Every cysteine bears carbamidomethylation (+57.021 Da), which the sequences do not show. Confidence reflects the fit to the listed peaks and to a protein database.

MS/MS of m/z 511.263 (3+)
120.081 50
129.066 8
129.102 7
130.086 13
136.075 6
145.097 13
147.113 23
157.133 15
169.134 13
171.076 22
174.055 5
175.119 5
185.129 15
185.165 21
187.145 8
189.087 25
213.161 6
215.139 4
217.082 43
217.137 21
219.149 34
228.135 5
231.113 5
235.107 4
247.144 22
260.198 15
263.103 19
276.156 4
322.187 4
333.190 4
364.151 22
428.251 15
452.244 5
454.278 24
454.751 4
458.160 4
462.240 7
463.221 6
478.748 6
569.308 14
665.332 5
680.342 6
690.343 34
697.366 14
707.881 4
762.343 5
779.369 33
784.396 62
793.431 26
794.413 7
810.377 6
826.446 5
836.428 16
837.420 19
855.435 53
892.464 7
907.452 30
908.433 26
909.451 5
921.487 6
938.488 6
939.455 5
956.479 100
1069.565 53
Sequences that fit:
* TDFVITASQDGHLK: high, 99%
Modified residues: none; Elemental formula: C67H106N18O23; Monoisotopic mass: 1530.7678 Da; Intensity explained: 63%; Bonds covered: 11 of 13; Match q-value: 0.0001
Peaks accounted for: 120.08 -> immonium F; 129.10 -> y1-H2O+; 130.09 -> y1-NH3+; 147.11 -> y1+; 185.17 -> internal-VI-CO; 187.15 -> internal-IT-CO; 189.09 -> a2+; 213.16 -> internal-VI; 215.14 -> internal-IT; 217.08 -> b2+; 219.15 -> internal-FV-CO; 235.11 -> internal-DF-CO; 247.14 -> internal-FV; 260.20 -> y2+; 263.10 -> internal-DF; 276.16 -> y5-H2O++; 364.15 -> b3+; 454.28 -> y4+; 463.22 -> b4+; 478.75 -> y9++; 569.31 -> y5+; 680.34 -> y6-NH3+; 697.37 -> y6+; 784.40 -> y7+; 837.42 -> y8-H2O+; 855.44 -> y8+; 939.46 -> y9-NH3+; 956.48 -> y9+; 1069.57 -> y10+

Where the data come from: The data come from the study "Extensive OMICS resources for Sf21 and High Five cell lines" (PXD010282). Species in the dataset: Spodoptera frugiperda and Trichoplusia ni. The sample: strain: High Five; material: cells; extract: tryptic peptides, high pH reversed-phase prefractionated; method: MaxQuant Andromeda peak list, HCD FTMS. The protease used was trypsin. Peaks come from MaxQuant's processed lists, in which most multiply charged fragments are given as 1+.